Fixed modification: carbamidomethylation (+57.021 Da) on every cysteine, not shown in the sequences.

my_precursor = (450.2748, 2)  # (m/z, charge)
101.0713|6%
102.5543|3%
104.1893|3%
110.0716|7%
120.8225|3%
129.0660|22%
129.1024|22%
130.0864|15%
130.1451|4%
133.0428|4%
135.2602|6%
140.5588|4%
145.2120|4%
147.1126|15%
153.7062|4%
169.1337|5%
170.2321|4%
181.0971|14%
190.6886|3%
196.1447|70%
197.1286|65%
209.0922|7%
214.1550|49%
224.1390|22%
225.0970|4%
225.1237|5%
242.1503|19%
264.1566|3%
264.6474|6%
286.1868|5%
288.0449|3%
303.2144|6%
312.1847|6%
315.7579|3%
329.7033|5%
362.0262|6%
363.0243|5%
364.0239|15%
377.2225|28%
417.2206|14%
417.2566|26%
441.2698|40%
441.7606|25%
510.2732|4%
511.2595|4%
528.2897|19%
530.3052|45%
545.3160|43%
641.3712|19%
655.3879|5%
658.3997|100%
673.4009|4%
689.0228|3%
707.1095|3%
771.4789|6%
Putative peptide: QILQNRK (prob. 99%)
Modifications: none
Formula: C38H70N14O11
Theoretical neutral mass: 898.5348 Da
Explained intensity: 57%
Bonds covered: 6 of 6
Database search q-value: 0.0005
From protein: Unconventional myosin-VI (Myo6, Q64331)
Taxon: Mus musculus
Measured neutral mass: 898.535 Da
Ions assigned: y1 = 147.1126, y2 = 303.2144, y3 = 417.2566, y4 = 545.3160, y5 = 658.3997, y5++ = 329.7033, y6 = 771.4789, b2 = 242.1503, b6++ = 377.2225, y1-H2O = 129.1024, y1-NH3 = 130.0864, y2-NH3 = 286.1868, y4-NH3 = 528.2897, y4-NH3++ = 264.6474, y5-NH3 = 641.3712, b2-H2O = 224.1390, b2-NH3 = 225.1237, a1 = 101.0713, a2 = 214.1550, parent-H2O++ = 441.2698, parent-NH3++ = 441.7606

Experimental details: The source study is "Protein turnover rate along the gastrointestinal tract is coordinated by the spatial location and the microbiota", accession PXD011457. Source organism: Mus musculus. Sample conditions: fraction: SAX fraction pH 11. The proteins were cleaved with trypsin. How were the ions fragmented? By HCD.